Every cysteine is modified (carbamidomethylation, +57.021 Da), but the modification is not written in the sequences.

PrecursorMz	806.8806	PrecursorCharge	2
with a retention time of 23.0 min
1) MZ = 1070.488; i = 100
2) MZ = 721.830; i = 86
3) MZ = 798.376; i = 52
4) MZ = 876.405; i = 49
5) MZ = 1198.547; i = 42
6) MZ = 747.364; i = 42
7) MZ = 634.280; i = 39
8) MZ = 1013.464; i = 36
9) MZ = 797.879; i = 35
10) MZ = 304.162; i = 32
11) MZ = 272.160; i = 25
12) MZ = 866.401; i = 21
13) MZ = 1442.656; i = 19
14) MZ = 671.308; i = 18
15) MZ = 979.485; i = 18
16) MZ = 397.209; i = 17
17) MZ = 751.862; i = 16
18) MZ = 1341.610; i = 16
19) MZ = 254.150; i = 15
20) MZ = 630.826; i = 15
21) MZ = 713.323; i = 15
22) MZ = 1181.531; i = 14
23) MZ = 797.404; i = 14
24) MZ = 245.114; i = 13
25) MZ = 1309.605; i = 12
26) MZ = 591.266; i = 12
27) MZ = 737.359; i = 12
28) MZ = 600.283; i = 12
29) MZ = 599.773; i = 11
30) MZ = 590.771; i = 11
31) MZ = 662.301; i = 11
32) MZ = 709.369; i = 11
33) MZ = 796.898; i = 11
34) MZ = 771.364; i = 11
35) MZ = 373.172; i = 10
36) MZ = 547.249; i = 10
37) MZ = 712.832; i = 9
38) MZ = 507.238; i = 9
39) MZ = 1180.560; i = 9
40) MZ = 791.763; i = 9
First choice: AVTE[Methyl]QGHELSNEER
Confidence in the match: probable
Chemical formula: C65H105N21O27
Bond coverage: 12 of 13
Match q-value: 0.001
Source protein: 14-3-3 protein beta/alpha (YWHAB, P31946)
Protein positions: 30-43
Observed mass: 1611.747 Da
Explained peaks:
| m/z | ion |
|---|---|
| 304.162 | y2 |
| 547.249 | y4 |
| 634.280 | y5 |
| 747.364 | y6 |
| 876.405 | y7 |
| 1013.464 | y8 |
| 507.238 | y8²⁺ |
| 1070.488 | y9 |
| 1198.547 | y10 |
| 599.773 | y10²⁺ |
| 1341.610 | y11 |
| 671.308 | y11²⁺ |
| 1442.656 | y12 |
| 721.830 | y12²⁺ |
| 771.364 | y13²⁺ |
| 272.160 | b3 |
| 737.359 | b7 |
| 866.401 | b8 |
| 979.485 | b9 |
| 1180.560 | b11 |
| 1309.605 | b12 |
| 1181.531 | y10-NH3 |
| 590.771 | y10-H2O²⁺ |
| 591.266 | y10-NH3²⁺ |
| 662.301 | y11-H2O²⁺ |
| 713.323 | y12-NH3²⁺ |
| 254.150 | b3-H2O |
| 397.209 | b4-H2O |
| 709.369 | a7 |
| 797.879 | p-H2O²⁺ |
| 798.376 | p-NH3²⁺ |
| 245.114 | int(TE[Methyl]) |
| 373.172 | int(TE[Methyl]Q) |

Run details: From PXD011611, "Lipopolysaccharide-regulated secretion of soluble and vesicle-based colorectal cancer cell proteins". The origin of the sample is Homo sapiens. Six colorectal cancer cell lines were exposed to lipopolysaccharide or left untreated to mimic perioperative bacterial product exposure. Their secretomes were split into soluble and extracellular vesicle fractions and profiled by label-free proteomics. Experimental condition: health: colorectal cancer. Digested with trypsin. The instrument in this experiment was Q Exactive; ions were fragmented by HCD.